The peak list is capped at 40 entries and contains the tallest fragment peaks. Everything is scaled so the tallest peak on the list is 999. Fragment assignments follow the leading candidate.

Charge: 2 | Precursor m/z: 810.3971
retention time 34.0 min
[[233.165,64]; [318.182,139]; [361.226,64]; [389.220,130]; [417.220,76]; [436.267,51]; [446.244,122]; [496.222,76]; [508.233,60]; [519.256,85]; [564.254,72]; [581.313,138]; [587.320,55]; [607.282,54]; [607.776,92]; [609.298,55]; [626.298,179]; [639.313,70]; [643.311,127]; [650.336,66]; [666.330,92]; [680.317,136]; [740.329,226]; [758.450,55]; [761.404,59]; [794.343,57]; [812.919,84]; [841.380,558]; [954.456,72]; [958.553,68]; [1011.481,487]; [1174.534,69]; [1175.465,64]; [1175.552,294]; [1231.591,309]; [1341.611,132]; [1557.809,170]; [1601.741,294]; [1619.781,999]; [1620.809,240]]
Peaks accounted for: 233.165 a2 | 318.182 b3 | 361.226 a4 | 389.220 b4 | 446.244 b5 | 607.282 y11-18(2+) | 607.776 y11-17(2+) | 609.298 b6 | 626.298 y5 | 666.330 b7 | 680.317 y13(2+) | 740.329 y6 | 761.404 b8-18 | 841.380 y7 | 954.456 y8 | 1011.481 y9 | 1174.534 y10 | 1231.591 y11 | 1341.611 b13-17 | 1619.781 p
Proposed sequence: FLGAGYGITNSYNSR (99%)
Formula: C72H106N20O23
Monoisotopic mass: 1618.7740 Da
Mass error: +3.5 ppm
Matched intensity: 65%
Backbone bonds with an ion: 9 of 14
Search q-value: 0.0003
Protein match: Uncharacterized protein (SAMN05444388_101403, A0A1M5GGE4)
Protein positions: 196-210
Organism: Flavobacterium johnsoniae
Precursor neutral mass: 1618.780 Da
Order not fixed by the main ion series: F1-L2, S11-R15

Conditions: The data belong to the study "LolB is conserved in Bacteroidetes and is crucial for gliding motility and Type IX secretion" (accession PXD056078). Species of origin: Flavobacterium johnsoniae. The peptides come from proteins digested with trypsin. What were the spectra measured on? timsTOF Pro.